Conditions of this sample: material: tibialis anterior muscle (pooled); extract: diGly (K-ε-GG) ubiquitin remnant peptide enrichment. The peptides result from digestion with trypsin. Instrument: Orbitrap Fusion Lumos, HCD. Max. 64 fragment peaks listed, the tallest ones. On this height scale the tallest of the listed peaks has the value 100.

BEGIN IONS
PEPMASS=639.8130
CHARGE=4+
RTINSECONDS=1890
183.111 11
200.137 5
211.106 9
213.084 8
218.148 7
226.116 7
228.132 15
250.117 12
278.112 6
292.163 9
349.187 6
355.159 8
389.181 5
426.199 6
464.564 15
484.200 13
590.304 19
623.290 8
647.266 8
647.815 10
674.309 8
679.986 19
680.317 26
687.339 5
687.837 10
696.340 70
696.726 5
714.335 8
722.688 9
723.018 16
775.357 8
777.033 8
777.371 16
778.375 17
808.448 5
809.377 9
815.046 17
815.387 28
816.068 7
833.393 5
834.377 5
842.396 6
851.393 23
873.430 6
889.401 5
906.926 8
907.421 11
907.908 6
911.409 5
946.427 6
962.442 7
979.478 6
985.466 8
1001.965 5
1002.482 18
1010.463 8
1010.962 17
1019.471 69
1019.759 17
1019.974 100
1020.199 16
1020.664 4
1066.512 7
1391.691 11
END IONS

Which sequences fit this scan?
  LNYKPQEEYPDLSKHNNHMAK: 0.99

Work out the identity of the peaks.
200.137  a2
211.106  b2-NH3
213.084  int(PD)
218.148  y2
226.116  int(PQ)
228.132  b2
250.117  int(NY-CO)
278.112  int(NY)
292.163  int(YK)
349.187  y3
355.159  int(PQE)
426.199  y7++
464.564  y12+++
484.200  int(PQEE)
590.304  y10++
623.290  b10-NH3++
647.266  int(PQEEY)
647.815  y11++
679.986  y17+++
680.317  b11-H2O++
687.339  y12-H2O++
687.837  y12-NH3++
696.340  y12++
714.335  y6
722.688  y18+++
723.018  y18+++ iso1
777.033  y19+++
777.371  y19+++ iso1
815.046  y20+++
815.387  y20+++ iso1
833.393  y14-H2O++
834.377  y7-NH3
842.396  y14++
851.393  y7
873.430  b7
906.926  y15++
907.421  y15++ iso1
962.442  y16-NH3++
979.478  y8
985.466  b8-NH3
1002.482  b8
1010.463  y17-H2O++
1010.962  y17-NH3++
1019.471  y17++
1019.974  y17++ iso1
1066.512  y9
1391.691  y12